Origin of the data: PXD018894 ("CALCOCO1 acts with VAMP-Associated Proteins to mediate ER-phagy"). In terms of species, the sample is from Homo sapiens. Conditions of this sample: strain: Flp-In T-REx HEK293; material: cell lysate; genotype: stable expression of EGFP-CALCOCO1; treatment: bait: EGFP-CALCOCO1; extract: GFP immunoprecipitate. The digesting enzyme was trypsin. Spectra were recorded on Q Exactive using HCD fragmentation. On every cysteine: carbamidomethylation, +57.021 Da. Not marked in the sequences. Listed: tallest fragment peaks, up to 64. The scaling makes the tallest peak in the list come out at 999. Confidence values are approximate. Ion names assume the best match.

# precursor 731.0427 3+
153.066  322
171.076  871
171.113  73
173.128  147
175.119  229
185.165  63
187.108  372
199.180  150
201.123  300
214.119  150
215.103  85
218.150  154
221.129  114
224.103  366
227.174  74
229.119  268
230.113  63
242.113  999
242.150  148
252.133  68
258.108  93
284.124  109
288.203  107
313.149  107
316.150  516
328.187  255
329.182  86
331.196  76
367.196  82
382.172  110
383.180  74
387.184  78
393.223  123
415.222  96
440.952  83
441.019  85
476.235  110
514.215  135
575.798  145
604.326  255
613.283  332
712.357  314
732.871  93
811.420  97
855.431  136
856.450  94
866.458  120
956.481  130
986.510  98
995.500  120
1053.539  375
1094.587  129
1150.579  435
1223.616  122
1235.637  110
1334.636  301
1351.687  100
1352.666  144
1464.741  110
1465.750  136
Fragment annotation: y2 (218.150); y4 (476.235); y5 (604.326); y7 (866.458); y8 (995.500); y9 (1094.587); y10 (1223.616); y11 (1351.687); y12 (1464.741); y12++ (732.871); b2 (171.076); b3 (242.113); b4 (313.149); y2-NH3 (201.123); y3-H2O (329.182); y11-NH3 (1334.636); b2-H2O (153.066); b3-H2O (224.103); b5-H2O (382.172); a3 (214.119); int(DV-CO) (187.108); int(DV) (215.103); int(LD) (229.119); int(AAS) (230.113); int(IQ) (242.150); int(QE) (258.108); int(SLD) (316.150); int(LDV) (328.187); int(KEE) (387.184); y12 13C (1465.750)
Top hit: (+42.01)-AGAASLDVIQEVEYVKEEAK 85%; other 15%
PTMs: acetylation on the N-terminus
Elemental formula: C96H155N23O35
Precursor neutral mass: 2190.106 Da
Stretches of unproven order: A1-G2, S5-V8, Y14-V15, A19-K20